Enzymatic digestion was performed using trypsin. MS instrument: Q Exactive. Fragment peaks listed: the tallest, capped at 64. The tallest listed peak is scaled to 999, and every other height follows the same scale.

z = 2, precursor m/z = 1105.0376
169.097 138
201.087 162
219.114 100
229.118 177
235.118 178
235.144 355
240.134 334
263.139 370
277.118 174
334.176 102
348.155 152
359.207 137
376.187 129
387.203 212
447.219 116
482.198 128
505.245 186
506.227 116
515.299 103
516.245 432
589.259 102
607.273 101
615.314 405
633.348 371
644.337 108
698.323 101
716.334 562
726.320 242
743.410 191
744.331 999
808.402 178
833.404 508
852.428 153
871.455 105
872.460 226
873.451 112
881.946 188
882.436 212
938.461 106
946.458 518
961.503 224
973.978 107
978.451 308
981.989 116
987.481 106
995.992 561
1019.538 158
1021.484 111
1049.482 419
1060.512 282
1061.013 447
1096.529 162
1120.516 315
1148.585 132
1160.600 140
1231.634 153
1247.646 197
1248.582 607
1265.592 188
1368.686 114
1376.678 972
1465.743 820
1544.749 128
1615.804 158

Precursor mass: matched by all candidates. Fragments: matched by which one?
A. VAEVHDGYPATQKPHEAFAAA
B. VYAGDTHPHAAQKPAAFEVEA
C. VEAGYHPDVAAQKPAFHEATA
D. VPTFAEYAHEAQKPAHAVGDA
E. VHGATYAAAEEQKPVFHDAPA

Final answer: B, VYAGDTHPHAAQKPAAFEVEA.

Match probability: 0.99
Marked peaks:
m/z 169.097: int. PA
m/z 201.087: y2-18
m/z 219.114: int. AF
m/z 229.118: int. EV
m/z 235.118: int. HP
m/z 235.144: a2
m/z 240.134: int. PAA
m/z 263.139: b2
m/z 277.118: int. FE
m/z 334.176: b3
m/z 348.155: int. AFE
m/z 376.187: int. FEV
m/z 387.203: int. PAAF
m/z 506.227: b5
m/z 516.245: b10-18(2+)
m/z 589.259: b6-18
m/z 607.273: b6
m/z 615.314: int. PAAFEV
m/z 633.348: int. PHAAQK
m/z 716.334: a7
m/z 726.320: b7-18
m/z 744.331: b7
m/z 808.402: b16(2+)
m/z 833.404: y8
m/z 852.428: y16(2+)
m/z 881.946: b17(2+)
m/z 938.461: y18(2+)
m/z 946.458: b18(2+)
m/z 961.503: y9
m/z 973.978: y19(2+)
m/z 978.451: b9
m/z 987.481: b19-17(2+)
m/z 995.992: b19(2+)
m/z 1021.484: a10
m/z 1049.482: b10
m/z 1060.512: b20(2+)
m/z 1061.013: b20(2+) M+1
m/z 1096.529: precursor-17(2+)
m/z 1120.516: b11
m/z 1160.600: y11
m/z 1231.634: y12
m/z 1248.582: b12
m/z 1368.686: y13
m/z 1376.678: b13
m/z 1465.743: y14
m/z 1544.749: b15
m/z 1615.804: b16